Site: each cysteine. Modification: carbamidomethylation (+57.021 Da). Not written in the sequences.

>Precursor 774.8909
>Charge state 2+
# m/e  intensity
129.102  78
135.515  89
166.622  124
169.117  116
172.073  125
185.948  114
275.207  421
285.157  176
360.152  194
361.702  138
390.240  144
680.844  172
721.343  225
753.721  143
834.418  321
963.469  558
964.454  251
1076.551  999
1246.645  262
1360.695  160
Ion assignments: y1-H2O at 129.102; NG internal at 172.073; y2 at 275.207; NGL internal at 285.157; b4 at 360.152; y3 at 390.240; y12(2+) at 680.844; y6 at 721.343; y7 at 834.418; y8 at 963.469; y9 at 1076.551; y11 at 1246.645; y12 at 1360.695
Interpretation: STNGLLEISEDN[Deamidated]KK (very high)
Formula: C64H109N17O27; Monoisotopic mass: 1547.7679 Da; Error: -0.4 ppm; Backbone bonds with an ion: 9 of 13; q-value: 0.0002; Order taken from the database: S1-T2, S9-D11

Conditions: The study's record names Spodoptera frugiperda and Trichoplusia ni. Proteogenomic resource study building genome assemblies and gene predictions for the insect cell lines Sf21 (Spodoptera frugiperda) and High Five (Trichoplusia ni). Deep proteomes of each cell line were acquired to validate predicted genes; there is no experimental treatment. Conditions of this sample: strain: High Five; material: cells; extract: tryptic peptides, high pH reversed-phase prefractionated; method: MaxQuant Andromeda peak list, HCD FTMS. Protease: trypsin. The peak lists were processed by MaxQuant, which moves fragments of known charge to their 1+ m/z.